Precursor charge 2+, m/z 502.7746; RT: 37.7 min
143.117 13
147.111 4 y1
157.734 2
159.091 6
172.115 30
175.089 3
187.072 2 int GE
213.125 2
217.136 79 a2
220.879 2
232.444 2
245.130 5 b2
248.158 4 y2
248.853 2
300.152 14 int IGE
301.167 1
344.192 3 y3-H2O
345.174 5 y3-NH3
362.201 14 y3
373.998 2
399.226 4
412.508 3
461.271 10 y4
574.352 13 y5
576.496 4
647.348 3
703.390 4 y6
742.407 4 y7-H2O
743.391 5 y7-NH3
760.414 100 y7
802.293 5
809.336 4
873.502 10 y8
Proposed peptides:
  MIGELVNTK (confident)
Modifications: none; Molecular formula: C43H77N11O14S; Monoisotopic mass: 1003.5372 Da; Mass error: -2.6 ppm; Cleavages seen: 8 of 8; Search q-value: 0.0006; Neutral mass: 1003.535 Da; Stretches of unproven order: none

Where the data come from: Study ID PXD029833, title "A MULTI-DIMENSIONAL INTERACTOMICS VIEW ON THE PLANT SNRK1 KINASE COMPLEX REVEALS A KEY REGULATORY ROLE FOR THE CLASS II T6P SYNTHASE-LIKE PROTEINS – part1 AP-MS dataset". The sample was prepared from Arabidopsis thaliana. Protein cleavage by trypsin.